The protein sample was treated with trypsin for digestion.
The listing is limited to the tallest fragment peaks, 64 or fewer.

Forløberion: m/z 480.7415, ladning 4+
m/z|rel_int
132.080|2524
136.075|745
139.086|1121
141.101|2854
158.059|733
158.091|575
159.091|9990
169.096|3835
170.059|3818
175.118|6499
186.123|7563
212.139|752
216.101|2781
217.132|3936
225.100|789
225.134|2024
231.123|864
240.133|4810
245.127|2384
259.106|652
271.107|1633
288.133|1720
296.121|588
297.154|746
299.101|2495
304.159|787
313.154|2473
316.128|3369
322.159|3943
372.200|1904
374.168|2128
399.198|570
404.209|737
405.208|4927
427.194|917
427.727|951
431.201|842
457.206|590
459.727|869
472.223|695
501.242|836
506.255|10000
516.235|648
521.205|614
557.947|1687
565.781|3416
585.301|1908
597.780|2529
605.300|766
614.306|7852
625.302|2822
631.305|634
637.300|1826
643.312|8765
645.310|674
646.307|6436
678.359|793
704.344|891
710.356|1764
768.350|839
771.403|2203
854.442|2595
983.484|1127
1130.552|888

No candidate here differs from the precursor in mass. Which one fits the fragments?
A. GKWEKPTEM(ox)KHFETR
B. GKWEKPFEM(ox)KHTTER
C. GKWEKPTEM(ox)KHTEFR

B, i.e. GKWEKPFEM(ox)KHTTER.

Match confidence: high, 99%
Matched peaks: 175.12 y1; 304.16 y2; 405.21 y3; 506.26 y4; 643.31 y5; 322.16 y5 2+; 771.40 y6; 459.73 y7 2+; 597.78 y9 2+; 646.31 y10 2+; 431.20 y10 3+; 710.36 y11 2+; 186.12 b2; 372.20 b3; 501.24 b4; 158.09 y1-NH3; 625.30 y5-H2O; 313.15 y5-H2O 2+; 854.44 y7-CH4SO; 427.73 y7-CH4SO 2+; 983.48 y8-CH4SO; 1130.55 y9-CH4SO; 565.78 y9-CH4SO 2+; 614.31 y10-CH4SO 2+; 637.30 y10-H2O 2+; 169.10 b2-NH3; 217.13 int PF-CO; 245.13 int PF; 288.13 int WE-CO; 316.13 int WE; 374.17 int PFE; 521.21 int PFEM(ox); 159.09 imm(W)